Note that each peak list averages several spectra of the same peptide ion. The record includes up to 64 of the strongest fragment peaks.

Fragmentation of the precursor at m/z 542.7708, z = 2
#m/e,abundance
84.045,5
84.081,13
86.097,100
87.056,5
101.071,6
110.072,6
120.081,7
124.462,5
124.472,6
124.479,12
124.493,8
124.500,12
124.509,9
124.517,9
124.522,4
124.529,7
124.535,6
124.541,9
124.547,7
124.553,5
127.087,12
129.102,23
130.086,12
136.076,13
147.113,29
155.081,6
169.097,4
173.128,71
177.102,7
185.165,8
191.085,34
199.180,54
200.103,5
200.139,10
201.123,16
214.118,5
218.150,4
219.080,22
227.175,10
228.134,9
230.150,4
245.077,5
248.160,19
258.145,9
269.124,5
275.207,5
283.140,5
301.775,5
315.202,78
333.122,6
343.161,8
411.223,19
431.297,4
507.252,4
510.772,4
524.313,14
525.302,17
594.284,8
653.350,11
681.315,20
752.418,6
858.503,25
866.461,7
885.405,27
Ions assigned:
mz,ion
147.113,y1+
248.160,y2+
411.223,y3+
653.350,y5+
752.418,y6+
866.461,y7+
219.080,b2+
333.122,b3+
129.102,y1-H2O+
130.086,y1-NH3+
230.150,y2-H2O+
155.081,b2-CH4SO+
269.124,b3-CH4SO+
191.085,a2+
510.772,prec-CH4SO++
343.161,int(NVE)
507.252,int(EIYT)
84.045,Imm-E-H2O
84.081,Imm-K-NH3
86.097,Imm-L/I
87.056,Imm-N
136.076,Imm-Y
Proposed peptide: M(+15.99)ANVEIYTK
Confidence in the match: 0.99
Intensity explained: 39%; Stretches of unproven order: M1-A2, E5-I6

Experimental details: The sample material stems from Escherichia coli. Note that fragmentation was by HCD.